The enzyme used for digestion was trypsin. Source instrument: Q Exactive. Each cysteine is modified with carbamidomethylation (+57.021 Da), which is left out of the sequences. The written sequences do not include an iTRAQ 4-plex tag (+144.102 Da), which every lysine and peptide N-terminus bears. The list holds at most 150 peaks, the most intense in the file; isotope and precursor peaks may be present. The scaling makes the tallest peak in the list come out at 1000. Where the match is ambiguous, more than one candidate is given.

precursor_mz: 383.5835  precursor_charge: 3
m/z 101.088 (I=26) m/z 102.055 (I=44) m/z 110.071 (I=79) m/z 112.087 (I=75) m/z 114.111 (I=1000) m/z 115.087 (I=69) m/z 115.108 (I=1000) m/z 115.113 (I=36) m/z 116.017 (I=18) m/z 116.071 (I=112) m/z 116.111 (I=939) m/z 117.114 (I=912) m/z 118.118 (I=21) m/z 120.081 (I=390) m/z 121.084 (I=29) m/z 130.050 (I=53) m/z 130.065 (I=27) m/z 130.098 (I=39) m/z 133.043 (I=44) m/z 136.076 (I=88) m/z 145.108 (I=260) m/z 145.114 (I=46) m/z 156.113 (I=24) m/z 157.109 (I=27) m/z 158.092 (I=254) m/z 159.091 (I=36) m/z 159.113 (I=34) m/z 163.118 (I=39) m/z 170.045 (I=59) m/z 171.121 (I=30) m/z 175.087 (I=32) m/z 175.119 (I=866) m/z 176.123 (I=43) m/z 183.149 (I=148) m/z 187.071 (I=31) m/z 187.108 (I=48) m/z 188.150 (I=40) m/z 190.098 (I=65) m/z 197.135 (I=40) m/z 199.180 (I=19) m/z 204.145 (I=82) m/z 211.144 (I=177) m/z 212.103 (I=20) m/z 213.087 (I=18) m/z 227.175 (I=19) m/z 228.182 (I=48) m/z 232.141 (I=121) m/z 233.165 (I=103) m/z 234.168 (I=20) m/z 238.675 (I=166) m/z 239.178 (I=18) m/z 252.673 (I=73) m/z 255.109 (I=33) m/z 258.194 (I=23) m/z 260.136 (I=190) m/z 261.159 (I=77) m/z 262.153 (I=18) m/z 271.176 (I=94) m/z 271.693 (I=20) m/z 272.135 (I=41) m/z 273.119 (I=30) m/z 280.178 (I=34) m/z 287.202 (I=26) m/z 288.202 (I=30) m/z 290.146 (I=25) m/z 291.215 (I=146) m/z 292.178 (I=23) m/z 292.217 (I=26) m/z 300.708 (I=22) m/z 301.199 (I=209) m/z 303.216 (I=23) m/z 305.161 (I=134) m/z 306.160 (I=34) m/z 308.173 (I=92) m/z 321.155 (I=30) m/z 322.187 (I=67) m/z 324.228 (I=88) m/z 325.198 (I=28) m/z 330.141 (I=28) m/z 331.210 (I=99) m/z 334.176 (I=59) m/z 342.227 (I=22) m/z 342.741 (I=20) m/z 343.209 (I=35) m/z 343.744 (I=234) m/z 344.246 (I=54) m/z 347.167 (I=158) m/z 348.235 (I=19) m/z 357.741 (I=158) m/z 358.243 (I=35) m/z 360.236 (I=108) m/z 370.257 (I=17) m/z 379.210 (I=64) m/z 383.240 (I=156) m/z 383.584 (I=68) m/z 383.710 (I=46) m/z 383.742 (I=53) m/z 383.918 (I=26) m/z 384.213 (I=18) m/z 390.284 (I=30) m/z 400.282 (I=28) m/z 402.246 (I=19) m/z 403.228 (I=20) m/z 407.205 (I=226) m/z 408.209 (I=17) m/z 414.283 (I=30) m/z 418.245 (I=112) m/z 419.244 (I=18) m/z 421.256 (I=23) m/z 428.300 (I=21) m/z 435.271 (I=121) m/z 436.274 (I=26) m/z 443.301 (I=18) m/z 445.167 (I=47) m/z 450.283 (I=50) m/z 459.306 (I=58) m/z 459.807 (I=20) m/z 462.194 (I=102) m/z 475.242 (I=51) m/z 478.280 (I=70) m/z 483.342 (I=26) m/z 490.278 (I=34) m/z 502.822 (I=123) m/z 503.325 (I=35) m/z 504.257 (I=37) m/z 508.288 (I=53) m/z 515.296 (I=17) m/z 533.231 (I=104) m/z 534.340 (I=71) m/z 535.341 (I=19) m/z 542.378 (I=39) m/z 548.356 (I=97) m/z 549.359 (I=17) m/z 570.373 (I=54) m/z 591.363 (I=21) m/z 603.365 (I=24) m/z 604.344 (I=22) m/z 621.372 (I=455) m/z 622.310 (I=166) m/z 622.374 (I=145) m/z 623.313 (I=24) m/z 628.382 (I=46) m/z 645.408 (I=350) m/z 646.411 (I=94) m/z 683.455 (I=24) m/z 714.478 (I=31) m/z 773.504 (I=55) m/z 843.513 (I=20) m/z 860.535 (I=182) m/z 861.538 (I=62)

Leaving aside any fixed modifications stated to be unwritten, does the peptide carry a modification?
Nope.

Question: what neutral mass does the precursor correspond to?
That works out to 1147.729 Da: (m/z − 1.00728) × 3.

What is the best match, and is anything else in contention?
SKPLLFR, probability 0.90

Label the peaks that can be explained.
175.119 y1; 322.187 y2; 435.271 y3; 548.356 y4; 645.408 y5; 459.306 y6²⁺; 232.141 b1; 252.673 b2²⁺; 301.199 b3²⁺; 714.478 b4; 357.741 b4²⁺; 414.283 b5²⁺; 157.109 y1-H2O; 158.092 y1-NH3; 305.161 y2-NH3; 418.245 y3-NH3; 628.382 y5-NH3; 204.145 a1; 383.584 precursor³⁺; 324.228 internal-PLL; 483.342 internal-KPL; 112.087 imm(R-NH3); 120.081 imm(F); 145.108 intact tag; 114.111 tag reporter; 115.108 tag reporter; 115.113 tag reporter; 116.111 tag reporter; 117.114 tag reporter; 118.118 tag reporter 13C; 121.084 imm(F) 13C; 176.123 y1 13C; 358.243 b4²⁺ 13C; 383.918 precursor³⁺ 13C; 436.274 y3 13C; 459.807 y6²⁺ 13C; 549.359 y4 13C; 646.411 y5 13C